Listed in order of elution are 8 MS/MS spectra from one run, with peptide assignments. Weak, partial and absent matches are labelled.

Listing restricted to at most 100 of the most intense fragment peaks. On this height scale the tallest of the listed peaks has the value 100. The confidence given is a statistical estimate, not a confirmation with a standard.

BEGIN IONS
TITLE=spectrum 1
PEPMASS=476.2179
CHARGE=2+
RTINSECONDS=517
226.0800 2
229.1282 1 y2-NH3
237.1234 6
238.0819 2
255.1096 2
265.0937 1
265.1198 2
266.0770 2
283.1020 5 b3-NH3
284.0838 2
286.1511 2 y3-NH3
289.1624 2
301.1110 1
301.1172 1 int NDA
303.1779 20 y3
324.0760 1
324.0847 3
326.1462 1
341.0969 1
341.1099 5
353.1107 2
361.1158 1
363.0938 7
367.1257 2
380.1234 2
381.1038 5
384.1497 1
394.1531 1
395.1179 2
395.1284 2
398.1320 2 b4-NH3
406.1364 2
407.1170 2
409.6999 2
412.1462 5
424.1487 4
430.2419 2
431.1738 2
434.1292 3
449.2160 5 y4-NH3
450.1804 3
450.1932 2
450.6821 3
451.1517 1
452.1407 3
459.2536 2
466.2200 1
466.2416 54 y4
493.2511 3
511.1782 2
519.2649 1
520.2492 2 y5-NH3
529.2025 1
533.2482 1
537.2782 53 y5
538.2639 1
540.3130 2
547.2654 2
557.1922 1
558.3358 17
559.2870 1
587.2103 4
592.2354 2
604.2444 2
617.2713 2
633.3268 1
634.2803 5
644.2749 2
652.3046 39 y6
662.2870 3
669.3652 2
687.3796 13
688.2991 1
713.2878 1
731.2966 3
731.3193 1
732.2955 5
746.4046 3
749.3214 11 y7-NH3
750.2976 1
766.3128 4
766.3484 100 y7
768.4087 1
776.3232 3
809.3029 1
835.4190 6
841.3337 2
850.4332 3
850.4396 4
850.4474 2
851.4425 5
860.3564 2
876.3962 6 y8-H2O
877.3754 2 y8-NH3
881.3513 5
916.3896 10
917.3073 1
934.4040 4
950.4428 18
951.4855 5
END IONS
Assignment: GQNDAYGAR (very strong, 99%)
Mods: none | Calculated mass: 950.4206 Da | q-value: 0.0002 | Organism: Caulobacter vibrioides

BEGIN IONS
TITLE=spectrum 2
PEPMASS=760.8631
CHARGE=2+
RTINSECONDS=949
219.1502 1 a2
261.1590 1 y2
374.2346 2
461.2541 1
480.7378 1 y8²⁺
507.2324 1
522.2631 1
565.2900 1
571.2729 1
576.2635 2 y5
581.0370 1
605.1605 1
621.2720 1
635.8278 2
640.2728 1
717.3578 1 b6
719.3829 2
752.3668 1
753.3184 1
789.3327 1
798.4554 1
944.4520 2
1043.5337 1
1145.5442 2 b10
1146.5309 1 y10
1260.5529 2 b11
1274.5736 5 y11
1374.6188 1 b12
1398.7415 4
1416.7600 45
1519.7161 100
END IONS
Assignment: VFQGERPMAQ[Deamidated]DNK (strong, 85%)
Mods: deamidation on Q10 | Calculated mass: 1519.7089 Da | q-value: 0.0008 | Organism: Caulobacter vibrioides

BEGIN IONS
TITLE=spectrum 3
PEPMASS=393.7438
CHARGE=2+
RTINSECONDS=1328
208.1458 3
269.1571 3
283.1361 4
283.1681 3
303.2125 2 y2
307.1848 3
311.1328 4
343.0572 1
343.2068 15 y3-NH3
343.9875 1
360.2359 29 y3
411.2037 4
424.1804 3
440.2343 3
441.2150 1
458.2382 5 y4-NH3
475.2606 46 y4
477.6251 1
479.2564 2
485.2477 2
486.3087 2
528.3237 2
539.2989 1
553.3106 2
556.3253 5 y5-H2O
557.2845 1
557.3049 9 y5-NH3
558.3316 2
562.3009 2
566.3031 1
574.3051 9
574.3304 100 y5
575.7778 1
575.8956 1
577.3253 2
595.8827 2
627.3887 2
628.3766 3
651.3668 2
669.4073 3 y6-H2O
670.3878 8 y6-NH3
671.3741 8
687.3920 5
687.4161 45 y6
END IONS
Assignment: VLVDGKR (very strong, 99%)
Mods: none | Calculated mass: 785.4759 Da | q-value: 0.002 | Organism: Caulobacter vibrioides

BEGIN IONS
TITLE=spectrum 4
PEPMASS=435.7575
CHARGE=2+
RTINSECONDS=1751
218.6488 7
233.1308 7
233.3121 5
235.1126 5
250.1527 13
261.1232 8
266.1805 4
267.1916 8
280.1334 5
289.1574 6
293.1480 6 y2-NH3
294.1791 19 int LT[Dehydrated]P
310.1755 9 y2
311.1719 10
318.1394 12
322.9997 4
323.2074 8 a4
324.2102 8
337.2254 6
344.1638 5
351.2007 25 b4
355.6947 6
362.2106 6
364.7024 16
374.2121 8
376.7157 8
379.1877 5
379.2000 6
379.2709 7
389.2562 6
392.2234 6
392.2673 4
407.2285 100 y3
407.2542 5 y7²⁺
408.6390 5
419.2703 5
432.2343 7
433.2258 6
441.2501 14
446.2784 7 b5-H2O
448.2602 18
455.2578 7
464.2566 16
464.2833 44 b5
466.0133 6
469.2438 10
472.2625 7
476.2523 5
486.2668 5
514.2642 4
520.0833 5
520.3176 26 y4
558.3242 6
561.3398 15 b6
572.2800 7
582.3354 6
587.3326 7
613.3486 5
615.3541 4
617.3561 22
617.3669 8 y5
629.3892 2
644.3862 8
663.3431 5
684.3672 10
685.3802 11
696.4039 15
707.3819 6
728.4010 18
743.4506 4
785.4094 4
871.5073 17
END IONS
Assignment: GLT[Dehydrated]PIPYK (strong, 85%)
Mods: dehydration on T3 | Calculated mass: 869.5011 Da | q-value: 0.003 | Organism: Caulobacter vibrioides

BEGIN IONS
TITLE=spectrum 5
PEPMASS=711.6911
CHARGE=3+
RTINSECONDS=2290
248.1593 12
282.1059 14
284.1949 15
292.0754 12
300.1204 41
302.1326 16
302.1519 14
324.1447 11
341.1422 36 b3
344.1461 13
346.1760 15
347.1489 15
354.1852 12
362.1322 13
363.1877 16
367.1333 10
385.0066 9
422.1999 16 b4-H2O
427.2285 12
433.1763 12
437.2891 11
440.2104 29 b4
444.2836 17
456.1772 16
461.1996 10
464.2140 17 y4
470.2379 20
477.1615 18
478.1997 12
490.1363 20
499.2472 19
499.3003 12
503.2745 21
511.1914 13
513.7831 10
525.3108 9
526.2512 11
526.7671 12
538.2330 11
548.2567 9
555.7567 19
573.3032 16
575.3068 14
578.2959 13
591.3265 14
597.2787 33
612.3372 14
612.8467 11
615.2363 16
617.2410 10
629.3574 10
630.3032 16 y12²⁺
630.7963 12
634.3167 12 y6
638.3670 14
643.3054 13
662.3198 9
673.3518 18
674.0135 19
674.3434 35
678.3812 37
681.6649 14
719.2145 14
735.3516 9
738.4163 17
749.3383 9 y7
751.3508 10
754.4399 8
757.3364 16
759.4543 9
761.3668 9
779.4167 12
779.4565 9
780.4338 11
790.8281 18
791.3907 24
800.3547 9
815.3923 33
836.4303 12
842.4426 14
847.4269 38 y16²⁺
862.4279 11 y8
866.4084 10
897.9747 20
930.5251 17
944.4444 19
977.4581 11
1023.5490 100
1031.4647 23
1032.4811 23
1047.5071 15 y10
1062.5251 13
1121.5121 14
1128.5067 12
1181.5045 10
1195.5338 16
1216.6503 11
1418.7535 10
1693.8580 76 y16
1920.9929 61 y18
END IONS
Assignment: DPQVLIAHPDQGIN[Deamidated]GIADMK (strong, 90%)
Mods: deamidation on N14 | Calculated mass: 2132.0572 Da | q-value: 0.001 | Organism: Caulobacter vibrioides

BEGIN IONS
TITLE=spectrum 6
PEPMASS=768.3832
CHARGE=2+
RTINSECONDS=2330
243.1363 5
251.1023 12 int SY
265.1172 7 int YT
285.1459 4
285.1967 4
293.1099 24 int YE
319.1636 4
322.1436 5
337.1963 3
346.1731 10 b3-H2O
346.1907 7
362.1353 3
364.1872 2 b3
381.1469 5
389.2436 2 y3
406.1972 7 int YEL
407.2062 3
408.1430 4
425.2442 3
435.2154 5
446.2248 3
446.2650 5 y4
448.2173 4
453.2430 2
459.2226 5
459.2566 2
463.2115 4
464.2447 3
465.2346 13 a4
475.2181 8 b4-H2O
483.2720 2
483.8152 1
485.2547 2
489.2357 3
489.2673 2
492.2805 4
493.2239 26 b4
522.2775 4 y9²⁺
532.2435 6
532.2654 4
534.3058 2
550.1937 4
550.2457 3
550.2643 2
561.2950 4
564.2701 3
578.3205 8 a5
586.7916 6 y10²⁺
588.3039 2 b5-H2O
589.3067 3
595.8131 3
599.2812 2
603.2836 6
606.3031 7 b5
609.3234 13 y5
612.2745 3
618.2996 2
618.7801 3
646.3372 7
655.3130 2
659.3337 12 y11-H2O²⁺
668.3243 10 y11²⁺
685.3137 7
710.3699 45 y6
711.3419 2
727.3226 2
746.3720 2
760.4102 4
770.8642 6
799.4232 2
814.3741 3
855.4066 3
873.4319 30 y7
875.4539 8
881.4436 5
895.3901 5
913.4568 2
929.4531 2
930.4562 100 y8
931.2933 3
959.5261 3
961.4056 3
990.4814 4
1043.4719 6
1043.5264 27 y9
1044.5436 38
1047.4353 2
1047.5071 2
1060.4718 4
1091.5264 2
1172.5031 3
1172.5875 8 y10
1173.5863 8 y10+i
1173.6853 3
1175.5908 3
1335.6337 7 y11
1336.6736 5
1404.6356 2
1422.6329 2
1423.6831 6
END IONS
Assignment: LSYELGYTYGELK (very strong, 99%)
Mods: none | Calculated mass: 1534.7555 Da | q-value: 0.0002 | Organism: Caulobacter vibrioides

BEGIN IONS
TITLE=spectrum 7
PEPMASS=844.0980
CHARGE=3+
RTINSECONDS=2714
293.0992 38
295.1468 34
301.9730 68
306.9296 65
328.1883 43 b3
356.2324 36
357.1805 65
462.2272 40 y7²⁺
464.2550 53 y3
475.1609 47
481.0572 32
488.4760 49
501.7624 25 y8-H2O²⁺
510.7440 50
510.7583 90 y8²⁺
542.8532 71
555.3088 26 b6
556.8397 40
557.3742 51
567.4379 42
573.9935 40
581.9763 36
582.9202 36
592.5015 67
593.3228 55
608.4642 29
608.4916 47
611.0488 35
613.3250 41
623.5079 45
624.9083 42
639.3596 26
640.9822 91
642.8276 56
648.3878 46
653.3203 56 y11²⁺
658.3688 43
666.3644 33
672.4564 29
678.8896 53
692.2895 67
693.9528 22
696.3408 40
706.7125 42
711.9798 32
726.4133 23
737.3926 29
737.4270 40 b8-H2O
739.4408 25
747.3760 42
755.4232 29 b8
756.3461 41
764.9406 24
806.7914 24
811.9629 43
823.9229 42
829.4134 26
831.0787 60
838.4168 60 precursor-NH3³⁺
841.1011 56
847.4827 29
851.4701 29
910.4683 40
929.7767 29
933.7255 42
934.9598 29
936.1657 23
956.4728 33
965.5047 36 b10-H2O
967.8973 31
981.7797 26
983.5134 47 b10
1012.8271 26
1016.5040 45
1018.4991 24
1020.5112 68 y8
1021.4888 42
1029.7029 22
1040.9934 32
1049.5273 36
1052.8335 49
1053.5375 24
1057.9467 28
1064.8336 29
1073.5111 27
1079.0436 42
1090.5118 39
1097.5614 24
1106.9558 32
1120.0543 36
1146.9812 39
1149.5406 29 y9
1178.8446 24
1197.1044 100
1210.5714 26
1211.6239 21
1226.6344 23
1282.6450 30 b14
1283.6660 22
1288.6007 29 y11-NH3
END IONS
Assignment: VLDGAVTVLDGNAGVEPQTETVW[Trp->Kynurenin]R (very weak, 35%)

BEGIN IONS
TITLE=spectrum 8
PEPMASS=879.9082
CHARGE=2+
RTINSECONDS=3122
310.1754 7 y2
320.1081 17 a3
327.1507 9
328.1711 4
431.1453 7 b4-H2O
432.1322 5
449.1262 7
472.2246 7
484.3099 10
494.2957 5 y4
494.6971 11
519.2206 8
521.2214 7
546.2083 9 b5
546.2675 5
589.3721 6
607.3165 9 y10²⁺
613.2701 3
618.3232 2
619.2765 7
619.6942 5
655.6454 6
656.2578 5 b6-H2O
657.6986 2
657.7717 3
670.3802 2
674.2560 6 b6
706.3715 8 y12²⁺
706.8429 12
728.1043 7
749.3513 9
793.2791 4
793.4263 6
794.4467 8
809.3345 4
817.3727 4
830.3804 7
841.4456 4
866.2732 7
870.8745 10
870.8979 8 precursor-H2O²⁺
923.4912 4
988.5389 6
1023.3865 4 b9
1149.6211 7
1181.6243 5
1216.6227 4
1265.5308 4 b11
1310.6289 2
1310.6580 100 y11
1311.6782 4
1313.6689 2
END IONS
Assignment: C[Pyro-carbamidomethyl]GFTPQYEGLEALYK (weak, 50%)

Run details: Source species: Caulobacter vibrioides NA1000. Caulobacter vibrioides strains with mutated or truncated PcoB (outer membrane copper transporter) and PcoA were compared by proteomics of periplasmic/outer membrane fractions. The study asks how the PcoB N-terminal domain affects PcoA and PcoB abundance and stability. Experimental condition: strain: NA1000; medium: PYE. The peptides result from digestion with trypsin. Recorded on timsTOF Pro.